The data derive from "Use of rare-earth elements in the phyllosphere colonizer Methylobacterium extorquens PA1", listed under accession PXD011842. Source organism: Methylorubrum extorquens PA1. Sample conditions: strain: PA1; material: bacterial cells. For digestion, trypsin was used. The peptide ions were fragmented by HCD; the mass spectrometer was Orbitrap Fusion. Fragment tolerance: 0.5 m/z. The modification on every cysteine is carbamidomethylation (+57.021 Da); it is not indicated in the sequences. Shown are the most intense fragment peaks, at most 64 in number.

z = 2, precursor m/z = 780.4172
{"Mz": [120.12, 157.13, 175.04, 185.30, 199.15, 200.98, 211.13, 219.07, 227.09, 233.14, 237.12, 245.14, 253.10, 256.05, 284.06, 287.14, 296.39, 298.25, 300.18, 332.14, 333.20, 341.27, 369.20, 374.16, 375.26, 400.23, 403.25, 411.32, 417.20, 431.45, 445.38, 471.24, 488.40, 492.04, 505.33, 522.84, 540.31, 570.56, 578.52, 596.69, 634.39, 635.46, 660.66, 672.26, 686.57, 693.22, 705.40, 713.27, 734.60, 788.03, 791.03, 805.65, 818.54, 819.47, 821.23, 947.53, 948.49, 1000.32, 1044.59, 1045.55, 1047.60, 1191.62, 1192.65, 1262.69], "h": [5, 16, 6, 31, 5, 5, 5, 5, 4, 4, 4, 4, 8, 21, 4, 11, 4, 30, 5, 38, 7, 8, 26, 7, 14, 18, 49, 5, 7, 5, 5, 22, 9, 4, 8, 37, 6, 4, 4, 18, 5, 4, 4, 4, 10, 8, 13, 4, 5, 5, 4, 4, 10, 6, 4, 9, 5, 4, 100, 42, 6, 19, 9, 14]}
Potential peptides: {"LAIAFPEIAEMQAR": 0.99}
Modifications: none
Elemental formula: C70H114N18O20S
Share of listed intensity explained: 56%
Bonds covered: 11 of 13
Marked peaks: 175.04 y1; 374.16 y3; 505.33 y4; 634.39 y5; 705.40 y6; 818.54 y7; 947.53 y8; 1044.59 y9; 522.84 y9²⁺; 1191.62 y10; 596.69 y10²⁺; 1262.69 y11; 185.30 b2; 298.25 b3; 369.20 b4; 341.27 a4; 488.40 a5; 157.13 y1-H2O or a2; 120.12 imm F; 819.47 y7 13C; 948.49 y8 13C; 1045.55 y9 13C; 1192.65 y10 13C